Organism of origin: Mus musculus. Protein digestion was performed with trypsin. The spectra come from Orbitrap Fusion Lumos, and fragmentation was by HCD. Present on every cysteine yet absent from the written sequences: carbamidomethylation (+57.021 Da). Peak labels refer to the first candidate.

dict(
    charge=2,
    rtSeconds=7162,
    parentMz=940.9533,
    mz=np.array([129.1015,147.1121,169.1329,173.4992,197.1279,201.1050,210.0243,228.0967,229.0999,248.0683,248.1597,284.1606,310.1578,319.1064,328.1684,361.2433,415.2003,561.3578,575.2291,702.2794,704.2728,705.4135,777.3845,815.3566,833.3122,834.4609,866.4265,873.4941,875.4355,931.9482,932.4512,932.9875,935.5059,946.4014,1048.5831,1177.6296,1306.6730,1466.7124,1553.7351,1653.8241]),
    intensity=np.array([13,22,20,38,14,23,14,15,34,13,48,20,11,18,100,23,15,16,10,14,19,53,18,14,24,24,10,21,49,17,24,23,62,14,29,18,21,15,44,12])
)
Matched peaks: y1 = 147.1121; y2 = 248.1597; y3 = 361.2433; y5 = 561.3578; y7 = 705.4135; y8 = 834.4609; y9 = 935.5059; y10 = 1048.5831; y11 = 1177.6296; y12 = 1306.6730; y13 = 1466.7124; y14 = 1553.7351; y16²⁺ = 875.4355; b2 = 229.0999; b3 = 328.1684; b4 = 415.2003; b5 = 575.2291; b6 = 704.2728; b7 = 833.3122; b8 = 946.4014; y1-H2O = 129.1015; y16-H2O²⁺ = 866.4265; b3-H2O = 310.1578; a2 = 201.1050; prec-H2O²⁺ = 931.9482; internal-PV-CO = 169.1329; internal-PV = 197.1279; internal-SC = 248.0683; internal-PVS = 284.1606; internal-PVSCEE = 702.2794; prec-H2O²⁺ M+1 = 932.4512
Possible identities: {"MPVSCEELTEGSSLLTK": "99%"}
Monoisotopic mass: 1879.8907 Da
Mass error: +0.7 ppm
Bond coverage: 14 of 16
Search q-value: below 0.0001
Source protein: Integrin alpha-L (Itgal, P24063)
Location: 837-853
Order not shown by the fragments: G11-S12, S13-L14